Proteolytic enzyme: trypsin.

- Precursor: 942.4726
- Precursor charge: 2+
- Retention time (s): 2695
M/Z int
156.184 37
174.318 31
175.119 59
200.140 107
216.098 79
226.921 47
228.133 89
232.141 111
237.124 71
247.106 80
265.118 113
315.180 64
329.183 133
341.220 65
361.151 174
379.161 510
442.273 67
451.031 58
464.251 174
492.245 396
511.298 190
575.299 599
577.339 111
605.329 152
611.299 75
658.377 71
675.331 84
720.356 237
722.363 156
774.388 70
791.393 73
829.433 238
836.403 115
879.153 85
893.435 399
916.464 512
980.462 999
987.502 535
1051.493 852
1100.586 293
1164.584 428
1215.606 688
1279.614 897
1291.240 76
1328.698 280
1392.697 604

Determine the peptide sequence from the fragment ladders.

The neutral mass calculated from the precursor m/z 942.4726 and charge 2+ is 1882.931 Da.

Series: y; read from: C-terminus; start: water plus a proton (19.018):
y1 175.119: +156.101 = R
y2 232.141: +57.022 = G
y? 575.299: +343.158 = an unassigned stretch
y? 722.363: +147.064 = F
y? 836.403: +114.040 = N
y? 893.435: +57.032 = G
y? 980.462: +87.027 = S
y? 1051.493: +71.031 = A
y? 1164.584: +113.091 = L/I
y? 1279.614: +115.030 = D
y? 1392.697: +113.083 = L/I
Last y ion to MH+: 491.24 = an unassigned stretch

b ladder (N-terminus first), start = proton (1.007):
b2 265.118: +264.111 = tentatively T + Y, order unknown
b3 379.161: +114.043 = N
b4 492.245: +113.084 = L/I
b5 605.329: +113.084 = L/I
b6 720.356: +115.027 = D

The steps fix (264.111 Da)NLLDLASGNF(343.158 Da)GR, where a mass stands for residues that they leave open. L = Leu or Ile.

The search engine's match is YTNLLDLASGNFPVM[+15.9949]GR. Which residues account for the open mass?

264.111: YT, 264.111 by calculation
343.158: PVM[+15.9949], 343.157 by calculation
Peptide mass: 1882.925 Da (calculated).

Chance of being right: 0.98
Peak labels: 175.119 is y1 +R, 232.141 is y2 +G, 575.299 is y5 +PVM[+15.9949], 722.363 is y6 +F, 836.403 is y7 +N, 893.435 is y8 +G, 980.462 is y9 +S, 1051.493 is y10 +A, 1164.584 is y11 +L, 1279.614 is y12 +D, 1392.697 is y13 +L, 265.118 is b2 +YT, 379.161 is b3 +N, 492.245 is b4 +L, 605.329 is b5 +L, 720.356 is b6 +D, 315.180 is y3-CH4SO, 511.298 is y5-CH4SO, 829.433 is y8-CH4SO, 916.464 is y9-CH4SO, 987.502 is y10-CH4SO, 1100.586 is y11-CH4SO, 1215.606 is y12-CH4SO, 1328.698 is y13-CH4SO, 247.106 is b2-H2O, 361.151 is b3-H2O, 237.124 is a2, 464.251 is a4, 577.339 is a5, 200.140 is internal NL-CO, 216.098 is internal TN, 228.133 is internal NL, 329.183 is internal TNL, 341.220 is internal NLL